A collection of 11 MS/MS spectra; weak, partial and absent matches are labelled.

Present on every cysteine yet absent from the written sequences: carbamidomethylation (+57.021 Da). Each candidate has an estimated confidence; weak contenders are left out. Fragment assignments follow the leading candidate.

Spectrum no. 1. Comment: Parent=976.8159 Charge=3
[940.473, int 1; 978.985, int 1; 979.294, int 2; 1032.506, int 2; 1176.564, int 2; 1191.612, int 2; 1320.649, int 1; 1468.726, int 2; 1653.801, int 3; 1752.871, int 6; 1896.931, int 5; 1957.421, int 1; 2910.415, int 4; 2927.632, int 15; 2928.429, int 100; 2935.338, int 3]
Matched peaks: 1032.506: y9, 1176.564: y11 +GS, 1191.612: b10, 1320.649: b11 +E, 1653.801: b13 +FW, 1752.871: b14 +V, 1896.931: b16 +GS, 2928.429: p
Peptide candidates:
- LTLHYPTEHVEFWVGSPSTTEGWVR (60%)
Precursor neutral mass: 2927.426 Da

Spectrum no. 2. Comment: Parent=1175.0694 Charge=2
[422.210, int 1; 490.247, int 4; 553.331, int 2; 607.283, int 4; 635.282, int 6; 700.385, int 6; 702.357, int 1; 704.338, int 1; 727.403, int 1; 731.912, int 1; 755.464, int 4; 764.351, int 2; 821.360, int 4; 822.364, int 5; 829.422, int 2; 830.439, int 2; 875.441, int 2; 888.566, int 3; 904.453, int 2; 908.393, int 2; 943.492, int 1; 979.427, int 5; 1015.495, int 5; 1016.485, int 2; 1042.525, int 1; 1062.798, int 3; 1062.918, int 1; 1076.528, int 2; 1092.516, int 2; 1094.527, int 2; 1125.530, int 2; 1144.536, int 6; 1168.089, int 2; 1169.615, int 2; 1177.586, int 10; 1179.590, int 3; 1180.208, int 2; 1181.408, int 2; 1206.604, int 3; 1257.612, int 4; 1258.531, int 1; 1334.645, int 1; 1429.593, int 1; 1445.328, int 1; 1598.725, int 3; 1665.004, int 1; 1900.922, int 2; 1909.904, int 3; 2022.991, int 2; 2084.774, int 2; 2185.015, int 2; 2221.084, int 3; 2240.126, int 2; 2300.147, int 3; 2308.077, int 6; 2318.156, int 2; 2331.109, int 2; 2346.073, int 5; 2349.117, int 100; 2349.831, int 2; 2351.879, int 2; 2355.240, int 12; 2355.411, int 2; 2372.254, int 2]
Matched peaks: 490.247: y4, 700.385: y6 +PI, 829.422: y7 +E, 1015.495: y9 +GE, 1144.536: y10 +E, 1257.612: y11 +L, 1900.922: y16, 1125.530: y19++ +GEY, 635.282: b5, 821.360: b6 +W, 908.393: b7 +S, 979.427: b8 +A, 1092.516: b9 +I, 1334.645: b11 +LE, 2185.015: b19-H2O, 607.283: a5, 2349.117: p
Peptide candidates:
- VGEYWWSAILEGEEPIDIDK (99%)
Modified residues: none
Formula: C109H157N23O35
Bond coverage: 12 of 19
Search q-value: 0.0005
Precursor neutral mass: 2348.124 Da

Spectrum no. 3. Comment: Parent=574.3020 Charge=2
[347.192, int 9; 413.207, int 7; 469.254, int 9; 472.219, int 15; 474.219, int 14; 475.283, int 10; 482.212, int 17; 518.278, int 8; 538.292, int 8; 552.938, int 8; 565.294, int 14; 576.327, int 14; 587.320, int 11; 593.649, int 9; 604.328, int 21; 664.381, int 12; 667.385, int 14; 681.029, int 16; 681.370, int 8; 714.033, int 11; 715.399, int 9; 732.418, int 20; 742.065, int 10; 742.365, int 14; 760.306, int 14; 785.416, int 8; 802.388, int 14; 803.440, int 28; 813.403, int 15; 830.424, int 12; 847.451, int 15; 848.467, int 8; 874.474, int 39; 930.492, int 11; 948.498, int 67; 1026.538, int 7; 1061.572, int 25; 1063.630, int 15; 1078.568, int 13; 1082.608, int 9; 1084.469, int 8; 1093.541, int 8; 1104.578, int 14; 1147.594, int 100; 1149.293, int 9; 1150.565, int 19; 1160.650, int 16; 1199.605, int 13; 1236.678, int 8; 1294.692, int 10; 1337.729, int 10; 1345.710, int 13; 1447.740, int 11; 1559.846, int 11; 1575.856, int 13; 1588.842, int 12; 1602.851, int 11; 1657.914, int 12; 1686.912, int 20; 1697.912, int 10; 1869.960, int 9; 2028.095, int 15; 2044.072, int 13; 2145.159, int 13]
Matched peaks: 803.440: y7, 874.474: y8 +A, 482.212: b4, 742.365: b6 +IF, 813.403: b7 +A, 565.294: p-H2O++
Peptide candidates:
- SWAHIFATSK (90%)
Modified residues: none
Formula: C54H78N14O14
Bond coverage: 5 of 9
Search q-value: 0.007
Precursor neutral mass: 1146.589 Da

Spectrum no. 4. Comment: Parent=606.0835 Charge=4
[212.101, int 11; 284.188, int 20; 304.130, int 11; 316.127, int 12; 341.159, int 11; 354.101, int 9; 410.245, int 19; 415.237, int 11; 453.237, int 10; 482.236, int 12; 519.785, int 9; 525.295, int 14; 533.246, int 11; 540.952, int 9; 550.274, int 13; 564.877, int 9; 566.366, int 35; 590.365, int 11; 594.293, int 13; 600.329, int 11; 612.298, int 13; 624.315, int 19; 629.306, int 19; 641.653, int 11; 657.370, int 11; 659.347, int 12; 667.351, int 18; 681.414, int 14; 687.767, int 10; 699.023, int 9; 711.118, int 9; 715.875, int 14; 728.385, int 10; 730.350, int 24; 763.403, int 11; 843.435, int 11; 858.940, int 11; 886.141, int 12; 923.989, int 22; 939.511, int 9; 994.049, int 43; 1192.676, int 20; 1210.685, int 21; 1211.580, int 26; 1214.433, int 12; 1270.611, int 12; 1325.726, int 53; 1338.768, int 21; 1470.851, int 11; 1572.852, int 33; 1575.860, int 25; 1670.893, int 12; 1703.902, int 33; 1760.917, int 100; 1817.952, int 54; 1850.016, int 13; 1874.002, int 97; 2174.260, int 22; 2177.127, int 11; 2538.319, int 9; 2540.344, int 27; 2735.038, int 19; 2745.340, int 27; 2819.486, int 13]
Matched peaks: 1210.685: y9, 1338.768: y11 +GA, 1572.852: y13 +AY, 1703.902: y14 +M, 1760.917: y15 +G, 1874.002: y16 +I, 994.049: y17++ +I, 1192.676: y9-H2O, 843.435: y14-H2O++, 304.130: b3-H2O, 415.237: internal IIGM
Peptide candidates:
- YSALIIGMAYGAKRYSYLKPR (90%)
Modified residues: none
Formula: C113H177N29O28S
Bond coverage: 7 of 20
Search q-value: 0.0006
Precursor neutral mass: 2420.305 Da

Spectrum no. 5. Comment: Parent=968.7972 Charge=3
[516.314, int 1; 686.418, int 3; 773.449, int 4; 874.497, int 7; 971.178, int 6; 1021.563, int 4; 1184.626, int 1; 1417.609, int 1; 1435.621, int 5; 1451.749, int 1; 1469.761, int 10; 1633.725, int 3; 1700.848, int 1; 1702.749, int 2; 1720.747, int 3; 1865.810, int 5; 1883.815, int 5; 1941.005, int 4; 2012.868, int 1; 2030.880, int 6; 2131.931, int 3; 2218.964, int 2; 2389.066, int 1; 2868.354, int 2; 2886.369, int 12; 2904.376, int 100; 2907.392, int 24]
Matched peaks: 516.314: y5, 686.418: y7 +GL, 773.449: y8 +S, 874.497: y9 +T, 1021.563: y10 +F, 1184.626: y11 +Y, 1469.761: y14 +PTS, 1700.848: y17 +SGS, 1435.621: b16, 1633.725: b18 +PT, 1720.747: b19 +S, 1883.815: b20 +Y, 2030.880: b21 +F, 2131.931: b22 +T, 2218.964: b23 +S, 2389.066: b25 +GL, 1451.749: y14-H2O, 1417.609: b16-H2O, 1702.749: b19-H2O, 1865.810: b20-H2O, 2012.868: b21-H2O, 2904.376: p
Peptide candidates:
- SGGGSGGPLSHFYSGSPTSYFTSGLQAGLK (90%)
Modified residues: none
Formula: C129H190N34O43
Bond coverage: 9 of 29
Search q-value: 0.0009
Precursor neutral mass: 2903.370 Da

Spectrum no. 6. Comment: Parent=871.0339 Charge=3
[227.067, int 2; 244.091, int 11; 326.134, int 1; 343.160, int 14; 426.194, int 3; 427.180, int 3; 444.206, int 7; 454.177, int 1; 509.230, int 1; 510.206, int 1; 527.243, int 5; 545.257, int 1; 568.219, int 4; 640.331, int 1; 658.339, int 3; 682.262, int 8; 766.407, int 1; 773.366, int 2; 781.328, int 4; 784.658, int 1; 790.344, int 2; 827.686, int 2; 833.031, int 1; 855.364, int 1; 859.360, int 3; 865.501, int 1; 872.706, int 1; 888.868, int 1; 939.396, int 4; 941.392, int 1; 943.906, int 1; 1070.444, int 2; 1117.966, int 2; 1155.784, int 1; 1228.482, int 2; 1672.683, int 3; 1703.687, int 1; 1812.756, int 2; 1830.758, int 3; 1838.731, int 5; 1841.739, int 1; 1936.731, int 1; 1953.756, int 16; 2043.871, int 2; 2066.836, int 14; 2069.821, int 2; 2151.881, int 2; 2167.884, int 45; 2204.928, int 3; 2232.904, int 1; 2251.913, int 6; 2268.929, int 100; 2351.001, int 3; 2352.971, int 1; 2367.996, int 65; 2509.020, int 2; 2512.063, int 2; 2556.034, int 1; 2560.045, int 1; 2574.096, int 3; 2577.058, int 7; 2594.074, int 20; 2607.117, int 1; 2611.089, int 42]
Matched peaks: 454.177: y3 +CM(+15.99)K, 568.219: y4 +N, 682.262: y5 +N, 781.328: y6 +V, 939.396: y8 +GT, 1228.482: y10 +CE, 1838.731: y15, 1953.756: y16 +D, 2066.836: y17 +L, 2167.884: y18 +T, 2268.929: y19 +T, 2367.996: y20 +V, 244.091: b2 +DQ, 343.160: b3 +V, 444.206: b4 +T, 545.257: b5 +T, 658.339: b6 +L, 773.366: b7 +D, 1672.683: b14, 1830.758: b16 +GT, 2043.871: b18 +VN, 1936.731: y16-NH3, 2204.928: y19-CH4SO, 2251.913: y19-NH3, 227.067: b2-NH3, 326.134: b3-NH3, 426.194: b4-H2O, 427.180: b4-NH3, 527.243: b5-H2O, 640.331: b6-H2O, 1812.756: b16-H2O, 1070.444: b19-H2O++, 2611.089: p
Peptide candidates:
- DQVTTLDVHVCDCEGTVNNCM(+15.99)K (99%)
Modified residues: oxidation on M21
Formula: C102H167N31O41S4
Bond coverage: 12 of 21
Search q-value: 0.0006
Precursor neutral mass: 2610.080 Da

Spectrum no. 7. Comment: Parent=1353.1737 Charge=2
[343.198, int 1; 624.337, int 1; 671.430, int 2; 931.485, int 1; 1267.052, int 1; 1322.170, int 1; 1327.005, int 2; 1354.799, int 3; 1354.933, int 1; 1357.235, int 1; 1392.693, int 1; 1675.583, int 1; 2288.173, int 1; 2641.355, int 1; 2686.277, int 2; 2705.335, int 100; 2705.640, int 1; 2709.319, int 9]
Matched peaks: 671.430: y5, 2705.335: p
Peptide candidates:
- GILQYDM(+15.99)WNVAPTDLWDWKPLK (60%)
Precursor neutral mass: 2704.333 Da

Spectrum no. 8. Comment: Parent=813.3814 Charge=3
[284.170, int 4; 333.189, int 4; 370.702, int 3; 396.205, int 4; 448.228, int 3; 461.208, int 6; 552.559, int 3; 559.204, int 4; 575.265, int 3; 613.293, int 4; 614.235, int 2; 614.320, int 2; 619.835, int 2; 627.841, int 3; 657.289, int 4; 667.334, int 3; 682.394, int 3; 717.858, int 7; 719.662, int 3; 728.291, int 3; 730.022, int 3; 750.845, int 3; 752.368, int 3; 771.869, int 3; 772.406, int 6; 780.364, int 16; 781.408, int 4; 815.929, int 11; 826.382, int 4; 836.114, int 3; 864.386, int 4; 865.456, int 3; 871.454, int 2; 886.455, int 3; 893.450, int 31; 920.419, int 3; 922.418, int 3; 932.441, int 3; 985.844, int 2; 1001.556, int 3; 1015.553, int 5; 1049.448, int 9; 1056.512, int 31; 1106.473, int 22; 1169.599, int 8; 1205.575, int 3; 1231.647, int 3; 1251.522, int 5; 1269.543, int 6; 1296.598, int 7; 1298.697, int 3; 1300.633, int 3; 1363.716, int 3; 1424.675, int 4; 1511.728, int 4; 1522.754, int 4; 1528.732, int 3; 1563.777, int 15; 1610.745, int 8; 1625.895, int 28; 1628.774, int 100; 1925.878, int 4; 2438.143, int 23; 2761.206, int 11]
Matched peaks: 284.170: y2 +HK, 613.293: y5 +AEE, 920.419: y8 +GSY, 1049.448: y9 +E, 1106.473: y10 +G, 1269.543: y11 +Y, 780.364: b6, 893.450: b7 +L, 1056.512: b8 +Y, 1169.599: b9 +L, 1251.522: y11-H2O, 752.368: a6, 865.456: a7
Peptide candidates:
- RYPAYELYLYGEGSYAEEHK (90%)
Modified residues: none
Formula: C113H156N26O35
Bond coverage: 9 of 19
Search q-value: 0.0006
Precursor neutral mass: 2437.122 Da

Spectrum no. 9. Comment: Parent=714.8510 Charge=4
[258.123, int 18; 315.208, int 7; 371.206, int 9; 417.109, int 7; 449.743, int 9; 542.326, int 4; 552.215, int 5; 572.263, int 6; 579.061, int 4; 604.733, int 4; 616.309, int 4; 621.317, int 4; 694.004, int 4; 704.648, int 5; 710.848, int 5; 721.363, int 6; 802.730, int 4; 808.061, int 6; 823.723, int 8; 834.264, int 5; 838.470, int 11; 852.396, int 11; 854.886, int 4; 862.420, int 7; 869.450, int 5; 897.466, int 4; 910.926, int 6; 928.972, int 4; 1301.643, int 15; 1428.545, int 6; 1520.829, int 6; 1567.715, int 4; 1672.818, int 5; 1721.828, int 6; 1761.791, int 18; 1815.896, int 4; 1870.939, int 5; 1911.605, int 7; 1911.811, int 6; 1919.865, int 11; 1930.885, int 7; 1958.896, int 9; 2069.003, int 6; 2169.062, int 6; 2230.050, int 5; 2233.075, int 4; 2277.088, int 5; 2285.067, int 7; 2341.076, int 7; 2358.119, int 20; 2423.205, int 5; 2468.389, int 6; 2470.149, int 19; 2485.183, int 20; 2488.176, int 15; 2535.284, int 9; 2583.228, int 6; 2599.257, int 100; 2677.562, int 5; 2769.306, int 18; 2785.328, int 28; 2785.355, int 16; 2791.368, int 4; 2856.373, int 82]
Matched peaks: 449.743: y8++, 1815.896: y15, 2230.050: y18 +YHN, 2358.119: y19 +Q, 2599.257: y21 +LQ, 2785.355: y22 +W, 258.123: b2 +AW, 371.206: b3 +L, 854.886: b13++, 1958.896: b15 +LH, 2341.076: y19-NH3, 2856.373: p
Peptide candidates:
- AWLQQYHNHCQEILHHVSM(+15.99)IPAK (90%)
Modified residues: oxidation on M19
Formula: C127H190N38O34S2
Bond coverage: 8 of 22
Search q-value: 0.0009
Precursor neutral mass: 2855.375 Da

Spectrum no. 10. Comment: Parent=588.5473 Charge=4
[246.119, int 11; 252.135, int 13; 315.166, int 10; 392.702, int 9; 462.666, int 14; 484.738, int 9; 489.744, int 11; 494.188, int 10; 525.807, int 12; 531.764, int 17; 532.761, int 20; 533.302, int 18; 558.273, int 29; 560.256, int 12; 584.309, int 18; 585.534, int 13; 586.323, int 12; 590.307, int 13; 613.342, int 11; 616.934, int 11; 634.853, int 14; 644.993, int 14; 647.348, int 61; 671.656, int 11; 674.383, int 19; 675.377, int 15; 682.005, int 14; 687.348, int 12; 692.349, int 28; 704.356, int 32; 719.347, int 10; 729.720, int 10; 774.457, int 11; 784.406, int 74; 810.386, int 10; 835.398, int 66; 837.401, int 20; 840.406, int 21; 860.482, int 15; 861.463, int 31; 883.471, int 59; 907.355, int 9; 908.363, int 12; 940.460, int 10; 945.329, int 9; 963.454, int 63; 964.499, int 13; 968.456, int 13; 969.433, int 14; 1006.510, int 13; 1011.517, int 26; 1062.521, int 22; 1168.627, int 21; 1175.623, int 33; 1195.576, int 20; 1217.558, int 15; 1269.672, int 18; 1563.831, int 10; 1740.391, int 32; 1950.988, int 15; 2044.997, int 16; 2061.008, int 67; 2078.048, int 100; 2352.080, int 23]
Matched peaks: 533.302: y5, 647.348: y6 +N, 784.406: y7 +H, 392.702: y7++, 883.471: y8 +V, 1011.517: y9 +Q, 584.309: y11++ +GV, 692.349: y13++ +DT, 2078.048: y19, 558.273: b4, 840.406: b7 +PQG, 968.456: b8 +Q, 484.738: b8++, 2061.008: y19-NH3, 246.119: a2, 315.166: internal NSL
Peptide candidates:
- SWQRPQGQDTGVQVHNSLTGR (99%)
Modified residues: none
Formula: C98H155N35O33
Bond coverage: 10 of 20
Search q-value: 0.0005
Precursor neutral mass: 2350.160 Da

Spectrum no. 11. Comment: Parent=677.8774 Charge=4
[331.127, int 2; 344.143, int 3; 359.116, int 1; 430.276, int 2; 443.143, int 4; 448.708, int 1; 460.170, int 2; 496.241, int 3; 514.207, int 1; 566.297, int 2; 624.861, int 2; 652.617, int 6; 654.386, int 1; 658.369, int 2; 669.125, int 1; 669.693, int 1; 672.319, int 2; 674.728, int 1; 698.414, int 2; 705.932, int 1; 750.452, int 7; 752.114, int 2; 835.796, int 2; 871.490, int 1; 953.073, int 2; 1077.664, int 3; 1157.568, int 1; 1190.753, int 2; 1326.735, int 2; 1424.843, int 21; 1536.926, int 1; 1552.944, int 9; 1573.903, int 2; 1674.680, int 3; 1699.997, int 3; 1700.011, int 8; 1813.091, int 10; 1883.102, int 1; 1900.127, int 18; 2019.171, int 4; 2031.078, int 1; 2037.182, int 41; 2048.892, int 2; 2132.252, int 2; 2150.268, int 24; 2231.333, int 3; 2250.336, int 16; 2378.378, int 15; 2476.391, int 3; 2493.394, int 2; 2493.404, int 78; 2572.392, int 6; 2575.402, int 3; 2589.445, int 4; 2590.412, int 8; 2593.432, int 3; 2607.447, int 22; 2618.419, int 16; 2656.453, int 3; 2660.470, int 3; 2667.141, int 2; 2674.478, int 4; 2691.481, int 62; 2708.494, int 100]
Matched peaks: 430.276: y4, 1077.664: y9, 1190.753: y10 +I, 1424.843: y12 +AY, 1552.944: y13 +K, 1700.011: y14 +F, 1813.091: y15 +I, 1900.127: y16 +S, 2037.182: y17 +H, 2150.268: y18 +I, 750.452: y19+++ +V, 2378.378: y20 +E, 2493.404: y21 +D, 2607.447: y22 +N, 652.617: y22++++, 331.127: b3 +TND, 460.170: b4 +E, 672.319: b6 +VI, 448.708: b8++ +HS, 1883.102: y16-NH3, 2019.171: y17-H2O, 2132.252: y18-H2O, 2231.333: y19-H2O, 2476.391: y21-NH3, 2589.445: y22-H2O, 2590.412: y22-NH3, 443.143: b4-NH3, 496.241: b9-H2O++, 2708.494: p, 344.143: internal DEV
Peptide candidates:
- TNDEVIHSIFKAYIQRLLHALAR (99%)
Modified residues: none
Formula: C123H198N36O33
Bond coverage: 14 of 22
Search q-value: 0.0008
Precursor neutral mass: 2707.480 Da

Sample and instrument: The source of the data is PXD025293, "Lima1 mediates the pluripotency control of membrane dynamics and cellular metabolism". Sample source (organism): Mus musculus. The protease here was trypsin. The data come from timsTOF Pro. Fragment m/z values are singly charged equivalents where a charge could be assigned, and as recorded otherwise.